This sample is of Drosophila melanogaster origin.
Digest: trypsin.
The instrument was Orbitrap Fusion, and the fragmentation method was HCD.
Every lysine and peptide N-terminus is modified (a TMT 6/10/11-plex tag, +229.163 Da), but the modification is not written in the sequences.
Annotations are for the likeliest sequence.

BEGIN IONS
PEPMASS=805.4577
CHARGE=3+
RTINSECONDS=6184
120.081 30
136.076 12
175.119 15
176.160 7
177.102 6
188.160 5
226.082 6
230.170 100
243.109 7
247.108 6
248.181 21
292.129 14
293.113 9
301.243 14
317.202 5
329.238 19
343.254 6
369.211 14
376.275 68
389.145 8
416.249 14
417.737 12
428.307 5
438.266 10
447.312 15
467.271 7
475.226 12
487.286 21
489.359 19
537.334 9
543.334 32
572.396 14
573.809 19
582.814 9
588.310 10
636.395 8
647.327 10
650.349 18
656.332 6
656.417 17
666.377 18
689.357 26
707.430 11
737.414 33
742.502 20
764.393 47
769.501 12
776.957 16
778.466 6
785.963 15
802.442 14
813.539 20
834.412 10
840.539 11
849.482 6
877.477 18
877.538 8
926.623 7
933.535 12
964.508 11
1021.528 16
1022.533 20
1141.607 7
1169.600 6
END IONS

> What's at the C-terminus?
That is lysine (K).

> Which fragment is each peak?
y1 376.28, y2 489.36, y3 636.40, y6 877.54, b2 438.27, b3 537.33, b4 666.38, b5 737.41, b5(2+) 369.21, b6(2+) 417.74, b7 933.54, b7(2+) 467.27, b10(2+) 582.81, b11(2+) 656.33, y3-64 572.40, y5-64 742.50, y6-64 813.54, y7-64 926.62, b10-18(2+) 573.81, b11-18(2+) 647.33, cleaved tag 230.17

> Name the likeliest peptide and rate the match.
#1 AHVEAPVSGSM(+15.99)ILAGIM(+15.99)LK (0.99)

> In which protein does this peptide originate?
NADH-ubiquinone oxidoreductase chain 4 (mt:ND4, P18931), residues 207 to 225; number of other genes with the same peptide: 3.

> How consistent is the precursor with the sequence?
Calc. m/z 805.4566, error +1.4 ppm.

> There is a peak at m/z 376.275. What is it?
m/z 376.275 is identified as y1, representing the last residue (K), charge 1+.